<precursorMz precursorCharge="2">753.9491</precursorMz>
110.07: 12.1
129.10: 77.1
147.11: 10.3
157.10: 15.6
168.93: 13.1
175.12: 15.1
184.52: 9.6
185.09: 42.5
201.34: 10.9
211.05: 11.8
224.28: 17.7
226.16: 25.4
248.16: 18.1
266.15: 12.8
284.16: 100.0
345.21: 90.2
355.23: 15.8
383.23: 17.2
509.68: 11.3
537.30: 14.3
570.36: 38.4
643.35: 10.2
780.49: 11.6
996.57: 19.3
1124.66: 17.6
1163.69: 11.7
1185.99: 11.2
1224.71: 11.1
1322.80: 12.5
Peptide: SPVVKDTPLPKPTK
Chance of being right: 99%
Molecular formula: C69H119N17O20
Calculated mass: 1505.8817 Da
Mass error: +1.3 ppm
Intensity explained: 77%
Measured neutral mass: 1505.884 Da
Fragment annotation: 147.11 is y1, 248.16 is y2, 345.21 is y3, 570.36 is y5, 780.49 is y7, 996.57 is y9, 1124.66 is y10, 1322.80 is y12, 185.09 is b2, 284.16 is b3, 383.23 is b4, 129.10 is y1-H2O, 266.15 is b3-H2O, 157.10 is a2, 355.23 is a4, 226.16 is internal PK

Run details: In terms of species, the sample is from Verticillium dahliae JR2. The study examines how the transcription factor Vta3 of the tomato wilt fungus Verticillium dahliae controls virulence genes and the regulator Mtf1. For proteomics, GFP-Trap pull-downs from the wild type, a free-GFP strain and a Vta3-GFP strain tested whether Mtf1 co-purifies with Vta3. Protease for the digest: trypsin. The instrument in this experiment was Q Exactive HF. Multiply charged fragments may be listed at their singly charged m/z, since the data were charge-deconvoluted.